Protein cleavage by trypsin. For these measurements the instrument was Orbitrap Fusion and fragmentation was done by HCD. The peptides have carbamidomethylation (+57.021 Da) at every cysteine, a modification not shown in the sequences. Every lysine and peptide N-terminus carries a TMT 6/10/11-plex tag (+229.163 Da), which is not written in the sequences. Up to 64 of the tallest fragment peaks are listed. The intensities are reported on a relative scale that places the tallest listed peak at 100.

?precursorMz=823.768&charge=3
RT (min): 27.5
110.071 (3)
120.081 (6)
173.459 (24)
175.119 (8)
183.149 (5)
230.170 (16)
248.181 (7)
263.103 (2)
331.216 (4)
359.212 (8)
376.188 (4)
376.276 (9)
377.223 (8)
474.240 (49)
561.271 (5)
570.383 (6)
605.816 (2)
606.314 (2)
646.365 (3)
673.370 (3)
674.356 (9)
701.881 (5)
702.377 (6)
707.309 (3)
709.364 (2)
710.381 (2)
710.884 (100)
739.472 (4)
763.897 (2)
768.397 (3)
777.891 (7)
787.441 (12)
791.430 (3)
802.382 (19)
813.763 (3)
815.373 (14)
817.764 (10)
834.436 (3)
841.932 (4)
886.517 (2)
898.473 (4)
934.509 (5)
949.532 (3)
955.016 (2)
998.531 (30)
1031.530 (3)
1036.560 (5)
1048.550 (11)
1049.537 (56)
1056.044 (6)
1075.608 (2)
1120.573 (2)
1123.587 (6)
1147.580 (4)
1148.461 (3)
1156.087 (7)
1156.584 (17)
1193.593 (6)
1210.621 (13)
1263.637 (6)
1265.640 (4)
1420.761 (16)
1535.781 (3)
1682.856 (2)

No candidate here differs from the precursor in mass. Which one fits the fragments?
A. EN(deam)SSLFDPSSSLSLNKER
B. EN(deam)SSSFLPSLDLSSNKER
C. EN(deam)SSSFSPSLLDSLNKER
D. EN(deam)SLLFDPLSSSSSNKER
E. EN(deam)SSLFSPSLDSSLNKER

D; EN(deam)SLLFDPLSSSSSNKER.

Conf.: 99%
Interpreted peaks: y11 2+ = 710.884, b7 = 1049.537, b2 = 474.240, y16 2+ = 998.531, tag ion = 230.170, y11 = 1420.761, y9 = 1210.621, b5 = 787.441, parent-H2O 3+ = 817.764, b4 = 674.356, b1 = 359.212, y1 = 175.119, y17 2+ = 1056.044, y11-NH3 2+ = 702.377, immonium F = 120.081, y9-NH3 = 1193.593, y8 = 1123.587, b6 = 934.509, y11-H2O 2+ = 701.881, b3 = 561.271, y7 = 1036.560, y13 2+ = 841.932, internal LFD = 376.188, y3 2+ = 331.216, y14 2+ = 898.473, y12 2+ = 768.397, y12 = 1535.781, b7-H2O = 1031.530, y6 = 949.532, a4 = 646.365, y9 2+ isotope = 606.314, internal FD = 263.103, y9 2+ = 605.816, y13 = 1682.856, y15 2+ = 955.016